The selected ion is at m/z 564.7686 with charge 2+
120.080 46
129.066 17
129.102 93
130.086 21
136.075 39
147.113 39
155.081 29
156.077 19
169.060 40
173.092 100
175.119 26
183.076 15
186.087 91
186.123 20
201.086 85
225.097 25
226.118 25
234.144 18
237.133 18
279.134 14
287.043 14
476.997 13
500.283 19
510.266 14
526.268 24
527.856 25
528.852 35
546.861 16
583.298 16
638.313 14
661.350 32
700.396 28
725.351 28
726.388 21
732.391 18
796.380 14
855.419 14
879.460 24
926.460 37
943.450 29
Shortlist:
  GQFASSGLSM(+15.99)K | 99%
Modifications: oxidation on M10; Theoretical neutral mass: 1127.5281 Da; Precursor mass error: -4.8 ppm; Protein: Conserved oligomeric Golgi complex subunit 1 (COG1, Q8WTW3); Taxon: Homo sapiens; Precursor neutral mass: 1127.523 Da
Fragment matches: {"y_1 +K": 147.11, "y_6": 638.31, "y_7 +S": 725.35, "y_8 +A": 796.38, "y_9 +F": 943.45, "b_2 +GQ": 186.09, "y_1-H2O": 129.10, "y_1-NH3": 130.09, "y_7-CH4SO": 661.35, "b_2-NH3": 169.06, "immonium F": 120.08}

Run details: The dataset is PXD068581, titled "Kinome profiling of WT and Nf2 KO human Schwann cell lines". The sample comes from Homo sapiens. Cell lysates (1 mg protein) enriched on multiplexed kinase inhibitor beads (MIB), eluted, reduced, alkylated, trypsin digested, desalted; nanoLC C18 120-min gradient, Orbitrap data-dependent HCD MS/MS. Conditions of this sample: strain: hTERT ipn02.3 2lambda Schwann cell line; material: cultured Schwann cells; genotype: NF2 knockout; clone: NF2 knockout clone 3; medium: DMEM with 10% fetal bovine serum; extract: multiplexed kinase inhibitor bead (MIB) enrichment. The peptides result from digestion with trypsin. MS/MS on Q Exactive HF, fragmentation by HCD.